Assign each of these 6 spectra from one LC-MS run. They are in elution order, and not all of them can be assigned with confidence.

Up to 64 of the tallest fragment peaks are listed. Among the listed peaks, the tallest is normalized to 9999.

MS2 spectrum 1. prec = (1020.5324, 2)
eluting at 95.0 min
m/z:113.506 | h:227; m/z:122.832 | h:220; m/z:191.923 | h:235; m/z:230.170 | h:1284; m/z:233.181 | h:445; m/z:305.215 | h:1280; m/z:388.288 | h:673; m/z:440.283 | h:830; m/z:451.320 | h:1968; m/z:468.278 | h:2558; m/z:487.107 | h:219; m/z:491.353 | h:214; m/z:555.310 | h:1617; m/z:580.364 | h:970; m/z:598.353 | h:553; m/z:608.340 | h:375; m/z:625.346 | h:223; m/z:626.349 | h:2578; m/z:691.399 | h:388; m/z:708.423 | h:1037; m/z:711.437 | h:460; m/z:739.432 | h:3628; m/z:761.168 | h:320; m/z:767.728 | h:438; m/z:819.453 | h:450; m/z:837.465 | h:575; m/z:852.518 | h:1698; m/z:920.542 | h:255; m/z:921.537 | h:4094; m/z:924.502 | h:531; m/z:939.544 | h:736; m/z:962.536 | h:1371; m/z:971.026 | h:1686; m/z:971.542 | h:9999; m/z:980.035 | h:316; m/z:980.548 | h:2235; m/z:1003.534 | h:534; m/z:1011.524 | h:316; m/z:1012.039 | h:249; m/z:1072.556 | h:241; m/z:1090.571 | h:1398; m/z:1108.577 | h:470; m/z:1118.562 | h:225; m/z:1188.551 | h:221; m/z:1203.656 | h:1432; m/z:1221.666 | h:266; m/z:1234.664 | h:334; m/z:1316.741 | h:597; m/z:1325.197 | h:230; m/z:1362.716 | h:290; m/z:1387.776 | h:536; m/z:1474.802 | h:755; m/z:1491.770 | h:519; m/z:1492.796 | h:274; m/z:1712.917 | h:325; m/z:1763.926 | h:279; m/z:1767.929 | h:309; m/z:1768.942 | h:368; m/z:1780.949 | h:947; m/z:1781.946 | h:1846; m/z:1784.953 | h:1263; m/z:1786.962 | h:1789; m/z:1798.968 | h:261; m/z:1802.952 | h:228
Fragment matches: 451.320 y1, 580.364 y2, 708.423 y3, 837.465 y4, 1188.551 y7, 468.278 b1, 555.310 b2, 626.349 b3, 739.432 b4, 852.518 b5, 939.544 b6, 691.399 y3-NH3, 819.453 y4-H2O, 1003.534 y6-H3PO4, 1090.571 y7-H3PO4, 1203.656 y8-H3PO4, 1316.741 y9-H3PO4, 1387.776 y10-H3PO4, 1474.802 y11-H3PO4, 608.340 b3-H2O, 921.537 b6-H2O, 1234.664 b9-H3PO4, 1362.716 b10-H3PO4, 1491.770 b11-H3PO4, 440.283 a1, 598.353 a3, 711.437 a4, 971.542 p-H3PO4^2+, 1011.524 p-H2O^2+, 305.215 intact tag
Ranked matches:
* [+304.2071]-YSALLSPS[+79.9663]EQEK[+304.2071]: 55%
* [+304.2071]-YSALLS[+79.9663]PSEQEK[+304.2071]: 45%
These differ only in where the modification sits.
Organism: Mus musculus | Precursor neutral mass: 2039.050 Da

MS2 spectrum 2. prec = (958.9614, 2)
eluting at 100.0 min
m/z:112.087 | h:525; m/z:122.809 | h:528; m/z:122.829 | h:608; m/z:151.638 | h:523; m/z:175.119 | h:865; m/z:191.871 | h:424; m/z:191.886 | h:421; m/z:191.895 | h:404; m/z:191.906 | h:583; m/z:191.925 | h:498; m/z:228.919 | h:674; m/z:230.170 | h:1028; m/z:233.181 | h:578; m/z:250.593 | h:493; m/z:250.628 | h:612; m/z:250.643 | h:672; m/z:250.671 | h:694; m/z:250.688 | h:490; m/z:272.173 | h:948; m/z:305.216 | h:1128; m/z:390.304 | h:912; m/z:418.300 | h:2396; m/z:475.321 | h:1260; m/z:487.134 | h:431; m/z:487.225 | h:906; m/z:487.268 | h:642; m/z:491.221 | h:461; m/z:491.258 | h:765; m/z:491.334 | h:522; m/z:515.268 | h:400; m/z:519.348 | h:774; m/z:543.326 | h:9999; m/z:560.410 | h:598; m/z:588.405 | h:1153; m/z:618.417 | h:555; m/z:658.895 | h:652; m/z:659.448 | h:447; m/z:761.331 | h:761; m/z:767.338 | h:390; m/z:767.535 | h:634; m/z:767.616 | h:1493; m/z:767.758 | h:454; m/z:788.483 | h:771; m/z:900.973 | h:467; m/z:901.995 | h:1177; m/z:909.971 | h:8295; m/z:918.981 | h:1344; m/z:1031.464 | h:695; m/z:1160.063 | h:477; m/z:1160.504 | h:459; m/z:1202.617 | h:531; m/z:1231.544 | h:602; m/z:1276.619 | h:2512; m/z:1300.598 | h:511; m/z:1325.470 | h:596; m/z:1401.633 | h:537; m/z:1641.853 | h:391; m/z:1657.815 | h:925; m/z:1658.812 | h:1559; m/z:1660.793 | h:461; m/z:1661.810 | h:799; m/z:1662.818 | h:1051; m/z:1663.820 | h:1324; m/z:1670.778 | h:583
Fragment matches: 175.119 y1, 543.326 y5, 418.300 b1, 475.321 b2, 588.405 b3, 659.448 b4, 788.483 b5, 1031.464 y10-H3PO4, 1160.504 y11-H3PO4, 1231.544 y12-H3PO4, 1276.619 b10-H3PO4, 390.304 a1, 560.410 a3, 909.971 p-H3PO4^2+, 112.087 immonium R-NH3, 305.216 intact tag
Ranked matches:
* [+304.2071]-LGIAES[+79.9663]GSC[+57.0215]DPLGTR: 50%
* [+304.2071]-LGIAESGS[+79.9663]C[+57.0215]DPLGTR: 50%
These differ only in where the modification sits.
Organism: Mus musculus | Precursor neutral mass: 1915.908 Da

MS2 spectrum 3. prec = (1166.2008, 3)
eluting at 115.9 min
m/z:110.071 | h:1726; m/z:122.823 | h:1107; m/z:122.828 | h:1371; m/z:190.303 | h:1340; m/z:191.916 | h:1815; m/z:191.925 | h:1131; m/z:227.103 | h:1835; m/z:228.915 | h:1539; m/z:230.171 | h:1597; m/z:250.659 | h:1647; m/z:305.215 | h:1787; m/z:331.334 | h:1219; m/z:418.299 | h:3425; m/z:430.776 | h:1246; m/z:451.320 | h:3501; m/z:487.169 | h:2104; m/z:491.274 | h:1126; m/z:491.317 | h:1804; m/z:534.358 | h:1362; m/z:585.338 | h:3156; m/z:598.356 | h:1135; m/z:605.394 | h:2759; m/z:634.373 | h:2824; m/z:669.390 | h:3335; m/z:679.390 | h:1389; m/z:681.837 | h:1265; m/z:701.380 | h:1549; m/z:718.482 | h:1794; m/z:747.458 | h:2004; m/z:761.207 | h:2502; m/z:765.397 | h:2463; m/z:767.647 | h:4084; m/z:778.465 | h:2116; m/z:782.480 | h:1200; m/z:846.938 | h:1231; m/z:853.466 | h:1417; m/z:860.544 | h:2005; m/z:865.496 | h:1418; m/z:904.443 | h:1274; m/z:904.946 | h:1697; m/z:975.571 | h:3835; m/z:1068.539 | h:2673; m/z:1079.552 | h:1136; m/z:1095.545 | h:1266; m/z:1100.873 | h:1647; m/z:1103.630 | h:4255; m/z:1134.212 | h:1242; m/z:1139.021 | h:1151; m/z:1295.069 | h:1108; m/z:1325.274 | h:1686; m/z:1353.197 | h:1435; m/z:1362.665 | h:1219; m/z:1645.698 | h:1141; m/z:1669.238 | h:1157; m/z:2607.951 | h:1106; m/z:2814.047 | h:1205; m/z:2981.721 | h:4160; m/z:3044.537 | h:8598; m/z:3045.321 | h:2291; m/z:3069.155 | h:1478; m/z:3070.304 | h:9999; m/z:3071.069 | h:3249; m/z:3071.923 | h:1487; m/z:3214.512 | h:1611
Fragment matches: 451.320 y1, 598.356 y2, 669.390 y3, 782.480 y4, 418.299 b1, 679.390 b4, 778.465 b5, 865.496 b6, 765.397 b12^2+, 846.938 b13^2+, 904.443 b14^2+, 534.358 y2-CH4SO, 605.394 y3-CH4SO, 718.482 y4-CH4SO, 110.071 immonium H, 305.215 intact tag, 904.946 b14^2+ M+1
Ranked matches:
* [+304.2071]-LSSSVSLGNNHEYDS[+79.9663]S[+79.9663]DTDEIIAM[+15.9949]K[+304.2071]: 35%
* [+304.2071]-LSSSVSLGNNHEYDSS[+79.9663]DT[+79.9663]DEIIAM[+15.9949]K[+304.2071]: 30%
* [+304.2071]-LSSSVSLGNNHEYDS[+79.9663]SDT[+79.9663]DEIIAM[+15.9949]K[+304.2071]: 20%
These differ only in where the modification sits.
Organism: Mus musculus | Precursor neutral mass: 3495.581 Da

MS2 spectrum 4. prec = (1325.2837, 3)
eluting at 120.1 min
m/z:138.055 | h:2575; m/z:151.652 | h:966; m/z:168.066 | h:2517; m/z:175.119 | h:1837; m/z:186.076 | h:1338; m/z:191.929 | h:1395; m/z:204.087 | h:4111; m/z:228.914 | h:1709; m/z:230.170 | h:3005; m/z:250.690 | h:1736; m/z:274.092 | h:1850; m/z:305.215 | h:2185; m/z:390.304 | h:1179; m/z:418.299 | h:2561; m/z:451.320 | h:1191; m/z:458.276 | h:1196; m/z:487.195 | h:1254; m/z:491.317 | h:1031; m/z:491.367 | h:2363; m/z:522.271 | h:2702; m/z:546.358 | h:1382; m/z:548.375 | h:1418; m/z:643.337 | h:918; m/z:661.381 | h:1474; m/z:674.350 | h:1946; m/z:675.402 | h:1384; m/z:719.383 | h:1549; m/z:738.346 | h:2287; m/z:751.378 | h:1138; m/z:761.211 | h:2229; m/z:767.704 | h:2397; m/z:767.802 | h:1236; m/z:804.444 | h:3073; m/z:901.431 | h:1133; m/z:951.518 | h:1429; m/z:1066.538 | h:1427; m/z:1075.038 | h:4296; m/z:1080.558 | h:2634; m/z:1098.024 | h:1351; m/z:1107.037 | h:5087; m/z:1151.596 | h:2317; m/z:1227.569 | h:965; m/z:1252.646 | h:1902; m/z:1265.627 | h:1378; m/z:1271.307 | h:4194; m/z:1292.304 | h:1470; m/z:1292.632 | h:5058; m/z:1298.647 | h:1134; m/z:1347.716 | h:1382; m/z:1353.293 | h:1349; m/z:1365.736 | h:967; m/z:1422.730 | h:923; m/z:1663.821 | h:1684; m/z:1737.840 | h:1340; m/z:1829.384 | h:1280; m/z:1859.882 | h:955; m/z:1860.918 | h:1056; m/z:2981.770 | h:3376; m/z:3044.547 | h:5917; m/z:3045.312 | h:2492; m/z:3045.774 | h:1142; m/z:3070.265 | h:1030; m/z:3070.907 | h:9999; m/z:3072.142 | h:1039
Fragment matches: 175.119 y1, 522.271 y4, 738.346 y6, 643.337 y8^2+, 751.378 y10^2+, 901.431 y13^2+, 1107.037 y17^2+, 418.299 b1, 546.358 b2, 675.402 b3, 804.444 b4, 951.518 b5, 1080.558 b6, 1151.596 b7, 1252.646 b8, 1365.736 b9, 1422.730 b10, 458.276 y4-CH4SO, 674.350 y6-CH4SO, 719.383 y10-CH4SO^2+, 1075.038 y17-CH4SO^2+, 1098.024 y17-H2O^2+, 1227.569 y20-H3PO4^2+, 1347.716 b9-H2O, 1663.821 b13-H3PO4, 390.304 a1, 1292.632 p-H3PO4^3+, 305.215 intact tag
Ranked matches:
* [+304.2071]-LQEEFEATLGGS[+79.9663]DPNSIANDTDK[+304.2071]DTDM[+15.9949]SLR: 95%
Calculated monoisotopic mass: 3972.8433 Da | Bond coverage: 17 of 29 | Organism: Mus musculus | Precursor neutral mass: 3972.829 Da

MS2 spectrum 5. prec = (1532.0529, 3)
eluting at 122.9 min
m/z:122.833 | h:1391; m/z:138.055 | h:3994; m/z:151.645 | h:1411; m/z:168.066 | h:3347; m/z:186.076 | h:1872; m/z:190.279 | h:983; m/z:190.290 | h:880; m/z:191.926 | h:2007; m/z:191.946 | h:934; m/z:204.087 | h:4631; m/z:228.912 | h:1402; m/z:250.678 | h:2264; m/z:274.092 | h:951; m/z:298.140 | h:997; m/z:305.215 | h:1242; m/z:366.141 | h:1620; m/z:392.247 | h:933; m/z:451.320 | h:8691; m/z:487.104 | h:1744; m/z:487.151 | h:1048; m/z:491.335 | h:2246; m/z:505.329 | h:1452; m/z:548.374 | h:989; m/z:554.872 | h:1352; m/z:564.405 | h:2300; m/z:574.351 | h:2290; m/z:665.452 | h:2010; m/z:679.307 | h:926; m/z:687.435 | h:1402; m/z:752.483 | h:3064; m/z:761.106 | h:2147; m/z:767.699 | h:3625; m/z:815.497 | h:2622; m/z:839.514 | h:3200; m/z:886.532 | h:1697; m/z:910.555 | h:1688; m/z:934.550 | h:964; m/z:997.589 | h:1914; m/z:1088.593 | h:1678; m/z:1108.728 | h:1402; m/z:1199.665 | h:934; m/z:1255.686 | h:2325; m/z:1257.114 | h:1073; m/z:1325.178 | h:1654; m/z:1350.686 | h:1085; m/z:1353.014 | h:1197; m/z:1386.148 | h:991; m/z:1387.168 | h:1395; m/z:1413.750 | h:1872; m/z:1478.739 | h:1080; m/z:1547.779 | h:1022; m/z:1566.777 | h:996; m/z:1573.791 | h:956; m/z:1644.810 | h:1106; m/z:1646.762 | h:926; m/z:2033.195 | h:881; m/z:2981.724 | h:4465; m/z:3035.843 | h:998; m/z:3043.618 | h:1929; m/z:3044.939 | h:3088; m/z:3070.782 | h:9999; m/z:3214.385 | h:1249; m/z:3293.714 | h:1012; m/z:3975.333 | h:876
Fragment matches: 451.320 y1, 564.405 y2, 665.452 y3, 752.483 y4, 839.514 y5, 910.555 y6, 997.589 y7, 1255.686 y10, 1413.750 y12, 1573.791 y13, 1644.810 y14, 392.247 b1, 505.329 b2, 1257.114 y23-NH3^2+, 574.351 b3-H3PO4, 687.435 b4-H3PO4, 815.497 b5-H3PO4, 886.532 b6-H3PO4, 1088.593 b8-H3PO4, 1350.686 b10-H3PO4, 1478.739 b12-H3PO4, 298.140 int PEA, 305.215 intact tag
Ranked matches:
* [+304.2071]-SLS[+79.9663]LQASDFDGASC[+57.0215]PGSPEAGTLTTDAC[+57.0215]GTGSNSASSTLK[+304.2071]: 99%
Calculated monoisotopic mass: 4593.1021 Da | Bond coverage: 13 of 39 | Organism: Mus musculus | Precursor neutral mass: 4593.137 Da

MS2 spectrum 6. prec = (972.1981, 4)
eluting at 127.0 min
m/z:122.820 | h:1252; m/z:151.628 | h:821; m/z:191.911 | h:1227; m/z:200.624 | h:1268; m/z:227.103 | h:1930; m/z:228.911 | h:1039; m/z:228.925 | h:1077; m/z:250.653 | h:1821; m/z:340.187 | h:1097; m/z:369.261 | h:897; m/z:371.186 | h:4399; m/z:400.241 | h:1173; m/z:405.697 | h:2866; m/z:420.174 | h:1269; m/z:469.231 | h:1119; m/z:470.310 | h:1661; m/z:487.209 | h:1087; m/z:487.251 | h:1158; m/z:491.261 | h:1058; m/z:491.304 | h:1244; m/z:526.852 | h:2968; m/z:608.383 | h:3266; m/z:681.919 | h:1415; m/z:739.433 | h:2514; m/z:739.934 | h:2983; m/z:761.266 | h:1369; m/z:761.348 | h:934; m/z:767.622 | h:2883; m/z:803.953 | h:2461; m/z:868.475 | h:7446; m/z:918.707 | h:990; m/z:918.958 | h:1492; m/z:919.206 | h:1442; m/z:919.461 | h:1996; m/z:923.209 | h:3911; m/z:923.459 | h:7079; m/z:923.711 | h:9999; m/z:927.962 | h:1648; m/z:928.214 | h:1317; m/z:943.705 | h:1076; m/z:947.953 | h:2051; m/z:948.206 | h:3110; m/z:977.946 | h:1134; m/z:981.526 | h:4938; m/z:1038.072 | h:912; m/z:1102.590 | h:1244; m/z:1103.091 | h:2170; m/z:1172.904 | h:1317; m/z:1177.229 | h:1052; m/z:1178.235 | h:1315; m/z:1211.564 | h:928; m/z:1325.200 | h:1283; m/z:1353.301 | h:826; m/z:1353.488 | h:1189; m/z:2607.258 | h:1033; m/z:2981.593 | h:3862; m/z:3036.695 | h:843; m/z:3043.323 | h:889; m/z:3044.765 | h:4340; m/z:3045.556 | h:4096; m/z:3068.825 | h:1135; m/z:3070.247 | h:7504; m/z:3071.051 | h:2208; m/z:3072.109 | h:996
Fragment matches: 420.174 y6^2+, 369.261 b1^2+, 470.310 b3^2+, 526.852 b4^2+, 608.383 b5^2+, 681.919 b6^2+, 739.433 b7^2+, 803.953 b8^2+, 868.475 b9^2+, 981.526 b11^2+, 1038.072 b12^2+, 1102.590 b13^2+, 400.241 y3-H3PO4, 200.624 y3-H3PO4^2+, 371.186 y6-H3PO4^2+, 340.187 int PEL, 469.231 int EPEL, 739.934 b7^2+ M+1, 1103.091 b13^2+ M+1
Ranked matches:
* [+304.2071]-K[+304.2071]TTLYFDEEPELEMESLTDS[+79.9663]PEDRS[+79.9663]R: 85%
* [+304.2071]-K[+304.2071]TTLYFDEEPELEMES[+79.9663]LTDSPEDRS[+79.9663]R: 10%
* [+304.2071]-K[+304.2071]TTLYFDEEPELEMESLT[+79.9663]DSPEDRS[+79.9663]R: 5%
These differ only in where the modification sits.
Calculated monoisotopic mass: 3884.7602 Da | Bond coverage: 12 of 25 | Organism: Mus musculus | Precursor neutral mass: 3884.763 Da

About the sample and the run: The sample was obtained from Mus musculus. Experimental condition: material: whole brain; time: postnatal day 21; extract: phosphopeptide immunoaffinity enrichment. The proteins underwent trypsin digestion. Spectra from Orbitrap Fusion, fragmentation method HCD.